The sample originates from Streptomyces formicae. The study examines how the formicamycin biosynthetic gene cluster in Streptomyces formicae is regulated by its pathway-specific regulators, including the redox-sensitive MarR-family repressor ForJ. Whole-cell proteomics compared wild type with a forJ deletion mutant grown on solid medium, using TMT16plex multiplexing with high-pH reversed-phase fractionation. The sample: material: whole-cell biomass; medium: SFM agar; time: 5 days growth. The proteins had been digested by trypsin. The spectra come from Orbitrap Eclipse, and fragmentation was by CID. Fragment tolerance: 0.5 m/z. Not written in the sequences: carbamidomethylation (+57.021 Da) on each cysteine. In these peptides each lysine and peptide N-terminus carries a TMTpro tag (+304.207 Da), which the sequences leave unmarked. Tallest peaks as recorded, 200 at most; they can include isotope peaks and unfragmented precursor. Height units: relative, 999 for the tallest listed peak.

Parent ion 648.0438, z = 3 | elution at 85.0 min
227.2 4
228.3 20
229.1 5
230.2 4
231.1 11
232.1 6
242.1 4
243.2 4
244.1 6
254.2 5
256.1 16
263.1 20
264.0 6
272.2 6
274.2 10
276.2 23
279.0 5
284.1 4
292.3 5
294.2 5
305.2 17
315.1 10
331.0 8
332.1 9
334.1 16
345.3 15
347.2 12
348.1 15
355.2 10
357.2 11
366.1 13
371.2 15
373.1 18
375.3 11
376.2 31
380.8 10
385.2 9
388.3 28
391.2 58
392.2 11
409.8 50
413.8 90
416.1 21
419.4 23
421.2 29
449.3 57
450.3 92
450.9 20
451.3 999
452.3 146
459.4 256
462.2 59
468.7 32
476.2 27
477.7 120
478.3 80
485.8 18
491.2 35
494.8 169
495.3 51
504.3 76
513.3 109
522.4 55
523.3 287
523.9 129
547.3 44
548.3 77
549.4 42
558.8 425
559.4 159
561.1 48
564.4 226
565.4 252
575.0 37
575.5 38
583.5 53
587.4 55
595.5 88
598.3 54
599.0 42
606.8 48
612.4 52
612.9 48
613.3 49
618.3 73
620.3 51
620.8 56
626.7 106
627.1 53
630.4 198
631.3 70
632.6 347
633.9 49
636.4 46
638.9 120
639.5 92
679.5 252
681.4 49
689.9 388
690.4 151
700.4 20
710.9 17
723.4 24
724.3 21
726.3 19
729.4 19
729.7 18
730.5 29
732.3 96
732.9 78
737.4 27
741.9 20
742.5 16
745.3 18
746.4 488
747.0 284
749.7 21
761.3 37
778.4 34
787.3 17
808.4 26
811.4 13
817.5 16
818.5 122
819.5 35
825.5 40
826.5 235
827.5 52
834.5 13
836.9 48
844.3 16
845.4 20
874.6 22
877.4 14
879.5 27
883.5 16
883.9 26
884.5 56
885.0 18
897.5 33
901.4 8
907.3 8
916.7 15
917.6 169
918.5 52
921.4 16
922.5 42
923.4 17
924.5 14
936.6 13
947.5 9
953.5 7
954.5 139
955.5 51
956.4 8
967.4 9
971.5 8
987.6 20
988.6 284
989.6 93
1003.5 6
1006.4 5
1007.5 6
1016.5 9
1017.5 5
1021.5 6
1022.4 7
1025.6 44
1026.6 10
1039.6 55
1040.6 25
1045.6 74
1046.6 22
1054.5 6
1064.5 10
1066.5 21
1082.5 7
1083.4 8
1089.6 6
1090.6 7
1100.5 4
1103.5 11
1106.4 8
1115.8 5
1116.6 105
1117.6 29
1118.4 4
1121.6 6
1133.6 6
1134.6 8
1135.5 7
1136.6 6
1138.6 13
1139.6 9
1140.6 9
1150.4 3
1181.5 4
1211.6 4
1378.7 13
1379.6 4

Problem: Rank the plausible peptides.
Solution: SLIAEVAGAM[+15.9949]DIK
Reliability: very strong

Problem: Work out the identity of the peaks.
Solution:
  451.3 y1+
  746.4 b12++
  558.8 b9++
  689.9 b11++
  632.6 b10++
  523.3 b8++
  988.6 b7+
  459.4 b6++
  679.5 y3+
  826.5 y4+
  564.4 y2+
  494.8 b7++
  917.6 b6+
  452.3 y1+ iso1
  954.5 y6+
  818.5 b5+
  477.7 y6++
  513.3 y7++
  1116.6 b9+
  989.6 b7+ iso1
  450.3 b6-H2O++
  413.8 y4++
  1045.6 b8+
  918.5 b6+ iso1
  827.5 y4+ iso1
  955.5 y6+ iso1
  1025.6 y7+
  819.5 b5+ iso1
  897.5 y5+
  1117.6 b9+ iso1
  879.5 y5-H2O+
  1046.6 b8+ iso1
  1026.6 y7+ iso1

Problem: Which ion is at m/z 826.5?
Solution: m/z 826.5 is y4+: the last 4 residues (MDIK), charge 1+.

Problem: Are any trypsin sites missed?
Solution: No site was missed.

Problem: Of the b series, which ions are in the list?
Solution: b5, b6, b7, b8, b9, b10, b11 and b12.